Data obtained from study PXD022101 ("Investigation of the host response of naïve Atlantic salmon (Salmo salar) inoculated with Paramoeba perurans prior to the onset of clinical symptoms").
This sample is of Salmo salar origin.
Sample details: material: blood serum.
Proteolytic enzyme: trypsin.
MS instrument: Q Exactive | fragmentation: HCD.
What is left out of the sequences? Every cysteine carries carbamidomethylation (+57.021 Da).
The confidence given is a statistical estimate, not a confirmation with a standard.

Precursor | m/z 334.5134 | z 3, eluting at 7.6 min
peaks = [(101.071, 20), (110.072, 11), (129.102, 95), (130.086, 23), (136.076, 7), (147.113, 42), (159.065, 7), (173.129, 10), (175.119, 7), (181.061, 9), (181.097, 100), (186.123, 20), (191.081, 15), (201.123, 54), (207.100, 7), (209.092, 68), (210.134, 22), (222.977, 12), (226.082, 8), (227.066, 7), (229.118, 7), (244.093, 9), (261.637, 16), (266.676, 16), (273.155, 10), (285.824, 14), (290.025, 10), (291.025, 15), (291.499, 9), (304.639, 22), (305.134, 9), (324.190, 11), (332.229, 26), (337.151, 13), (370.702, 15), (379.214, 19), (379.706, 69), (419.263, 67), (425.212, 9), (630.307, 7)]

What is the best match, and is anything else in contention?
* EPQDLSGKK [0.99]

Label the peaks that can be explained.
129.102 y(1)-H2O
379.706 y(7)-NH3^2+
209.092 b(2)-H2O
419.263 y(4)
201.123 internal-LS
147.113 y(1)
332.229 y(3)
130.086 y(1)-NH3
210.134 y(4)^2+
101.071 imm. Q
186.123 internal-GK
379.214 y(7)-H2O^2+
266.676 y(5)^2+
337.151 b(3)-H2O
324.190 y(6)^2+
273.155 internal-SGK
173.129 internal-LS-CO
244.093 internal-QD
291.499 y(8)^3+
229.118 internal-DL